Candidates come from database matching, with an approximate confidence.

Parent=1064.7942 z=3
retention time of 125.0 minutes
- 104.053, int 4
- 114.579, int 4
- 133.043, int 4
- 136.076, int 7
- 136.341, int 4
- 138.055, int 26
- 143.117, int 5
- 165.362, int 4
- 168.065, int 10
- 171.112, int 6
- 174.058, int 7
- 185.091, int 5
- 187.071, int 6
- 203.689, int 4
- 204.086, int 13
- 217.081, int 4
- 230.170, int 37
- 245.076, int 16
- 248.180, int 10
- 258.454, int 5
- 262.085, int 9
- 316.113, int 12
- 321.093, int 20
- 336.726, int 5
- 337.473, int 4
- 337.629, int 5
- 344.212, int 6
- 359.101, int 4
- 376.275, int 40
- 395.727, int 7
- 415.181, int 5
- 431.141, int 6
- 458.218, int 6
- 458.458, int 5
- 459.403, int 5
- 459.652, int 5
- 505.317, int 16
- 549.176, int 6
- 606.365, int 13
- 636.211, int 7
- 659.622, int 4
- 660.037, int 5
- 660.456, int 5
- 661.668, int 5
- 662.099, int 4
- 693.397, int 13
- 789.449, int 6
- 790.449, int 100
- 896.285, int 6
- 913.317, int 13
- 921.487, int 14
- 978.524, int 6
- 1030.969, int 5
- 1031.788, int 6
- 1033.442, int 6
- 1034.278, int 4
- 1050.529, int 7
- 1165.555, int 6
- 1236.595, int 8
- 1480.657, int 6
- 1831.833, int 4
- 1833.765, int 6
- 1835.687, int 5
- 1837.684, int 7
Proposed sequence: [Acetyl]-MM[Oxidation]NNSNYSDASGLGLVDEADEMPSTEK[TMT6plex] [80%] / [Acetyl]-M[Oxidation]MNNSNYSDASGLGLVDEADEMPSTEK[TMT6plex] [15%]
Observed mass: 3191.361 Da
Peak annotations for the first candidate: {"imm(M)": 104.053, "imm(Y)": 136.076, "int(GL-CO)": 143.117, "int(GL)": 171.112, "b1+": 174.058, "int(PS)": 185.091, "int(DA)": 187.071, "int(DE-CO)": 217.081, "cleaved tag": 230.170, "int(DE)": 245.076, "int(M[Oxidation]N)": 262.085, "int(DEA)": 316.113, "b2+": 321.093, "y1+": 376.275, "y5++": 395.727, "int(VDEA)": 415.181, "int(DEAD)": 431.141, "y2+": 505.317, "b4+": 549.176, "y3+": 606.365, "b5+": 636.211, "y4+": 693.397, "y5+": 790.449, "b7-NH3+": 896.285, "b7+": 913.317, "y6+": 921.487, "y7+": 1050.529, "y8+": 1165.555, "y9+": 1236.595, "y11+": 1480.657}

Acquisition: Sample species: Mus musculus. Lysis in urea, Lys-C/trypsin digestion, TMT10plex labelling, pooled, basic pH reverse-phase fractionation into 18 fractions, nanoLC-MS/MS on Q Exactive Plus, data-dependent acquisition. Conditions of this sample: material: primary lung fibroblasts; tmt channels: control, hypoosmotic, hyperosmotic, low temperature, high temperature (duplicates) mixed in one run. The protein sample was treated with trypsin for digestion. Spectra were acquired by HCD fragmentation.